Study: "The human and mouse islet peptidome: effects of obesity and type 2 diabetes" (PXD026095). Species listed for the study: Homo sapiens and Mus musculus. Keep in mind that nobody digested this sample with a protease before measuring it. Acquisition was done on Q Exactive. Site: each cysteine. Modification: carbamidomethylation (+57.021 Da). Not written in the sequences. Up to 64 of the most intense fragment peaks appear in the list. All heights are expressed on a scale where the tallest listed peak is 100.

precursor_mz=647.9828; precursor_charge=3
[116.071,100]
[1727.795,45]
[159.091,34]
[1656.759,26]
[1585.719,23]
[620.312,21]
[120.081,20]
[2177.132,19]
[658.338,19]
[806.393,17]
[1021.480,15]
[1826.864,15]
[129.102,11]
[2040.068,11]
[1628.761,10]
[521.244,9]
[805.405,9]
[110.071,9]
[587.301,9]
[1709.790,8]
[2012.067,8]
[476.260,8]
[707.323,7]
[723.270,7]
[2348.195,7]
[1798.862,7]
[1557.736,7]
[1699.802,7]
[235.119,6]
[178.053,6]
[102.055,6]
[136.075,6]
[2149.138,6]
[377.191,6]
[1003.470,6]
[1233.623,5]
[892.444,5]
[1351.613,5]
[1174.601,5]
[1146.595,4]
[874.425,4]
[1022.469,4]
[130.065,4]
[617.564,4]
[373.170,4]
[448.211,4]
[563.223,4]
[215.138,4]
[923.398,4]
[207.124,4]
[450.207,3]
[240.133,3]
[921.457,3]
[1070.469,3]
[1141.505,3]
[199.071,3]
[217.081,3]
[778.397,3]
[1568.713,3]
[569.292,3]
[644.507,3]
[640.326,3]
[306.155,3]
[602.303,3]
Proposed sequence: KEDTLAFSEWGSPHAAVP
Certainty: secure
PTMs: none | Monoisotopic mass: 1940.9268 Da | Bond coverage: 11 of 17 | Observed mass: 1940.927 Da | Order not shown by the fragments: K1-D3, T4-L5, W10-S12, P13-H14
Identified fragments:
[116.071,100] [y1]
[1727.795,45] [b16]
[159.091,34] [Imm-W]
[1656.759,26] [b15]
[1585.719,23] [b14]
[620.312,21] [none]
[120.081,20] [Imm-F]
[2177.132,19] [none]
[658.338,19] [b6]
[806.393,17] [none]
[1021.480,15] [b9]
[1826.864,15] [b17]
[129.102,11] [none]
[2040.068,11] [none]
[1628.761,10] [a15]
[521.244,9] [none]
[805.405,9] [b7]
[110.071,9] [Imm-H]
[587.301,9] [b5]
[1709.790,8] [b16-H2O]
[2012.067,8] [none]
[476.260,8] [PHAAV internal]
[707.323,7] [none]
[723.270,7] [none]
[2348.195,7] [none]
[1798.862,7] [a17]
[1557.736,7] [a14]
[1699.802,7] [a16]
[235.119,6] [PH internal]
[178.053,6] [none]
[102.055,6] [Imm-E]
[136.075,6] [none]
[2149.138,6] [none]
[377.191,6] [PHAA internal]
[1003.470,6] [b9-H2O]
[1233.623,5] [none]
[892.444,5] [b8]
[1351.613,5] [b12]
[1174.601,5] [none]
[1146.595,4] [none]
[874.425,4] [b8-H2O]
[1022.469,4] [none]
[130.065,4] [none]
[617.564,4] [none]
[373.170,4] [b3]
[448.211,4] [none]
[563.223,4] [none]
[215.138,4] [y2]
[923.398,4] [none]
[207.124,4] [PH-CO internal]
[450.207,3] [none]
[240.133,3] [b2-H2O]
[921.457,3] [y9]
[1070.469,3] [none]
[1141.505,3] [none]
[199.071,3] [DT-H2O internal]
[217.081,3] [DT internal]
[778.397,3] [none]
[1568.713,3] [none]
[569.292,3] [b5-H2O]
[644.507,3] [none]
[640.326,3] [b6-H2O]
[306.155,3] [PHA internal]
[602.303,3] [none]